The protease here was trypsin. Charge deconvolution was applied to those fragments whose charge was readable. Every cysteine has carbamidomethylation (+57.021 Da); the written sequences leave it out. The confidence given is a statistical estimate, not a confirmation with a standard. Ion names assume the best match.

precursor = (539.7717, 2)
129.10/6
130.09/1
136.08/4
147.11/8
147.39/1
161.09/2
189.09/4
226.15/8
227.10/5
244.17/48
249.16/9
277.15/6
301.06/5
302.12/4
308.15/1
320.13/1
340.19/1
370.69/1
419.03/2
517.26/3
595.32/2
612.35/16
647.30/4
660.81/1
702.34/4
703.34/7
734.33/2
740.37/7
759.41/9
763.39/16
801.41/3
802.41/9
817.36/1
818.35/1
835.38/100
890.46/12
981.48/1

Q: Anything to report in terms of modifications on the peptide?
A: No, none to report.

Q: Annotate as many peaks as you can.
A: 147.11 -> y1+ | 244.17 -> y2+ | 612.35 -> y5+ | 759.41 -> y6+ | 890.46 -> y7+ | 189.09 -> b2+ | 320.13 -> b3+ | 835.38 -> b7+ | 129.10 -> y1-H2O+ | 130.09 -> y1-NH3+ | 226.15 -> y2-H2O+ | 595.32 -> y5-NH3+ | 302.12 -> b3-H2O+ | 702.34 -> b6-H2O+ | 817.36 -> b7-H2O+ | 818.35 -> b7-NH3+ | 161.09 -> a2+

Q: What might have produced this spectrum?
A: {"TSMFPRDPK": "99%"}

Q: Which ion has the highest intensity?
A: m/z 835.38: b7+, the first 7 residues (TSMFPRD), charge 1+.

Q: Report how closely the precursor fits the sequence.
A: Compared with the calculated m/z (539.7711), the error amounts to +1.0 ppm.

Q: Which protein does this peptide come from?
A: Aspartate--tRNA ligase, cytoplasmic (LOC118279989, A0A9R0E3J0, Spodoptera frugiperda), residues 523 to 531 (other genes whose proteins hold it: 4).

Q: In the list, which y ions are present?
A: y1, y2, y5, y6 and y7.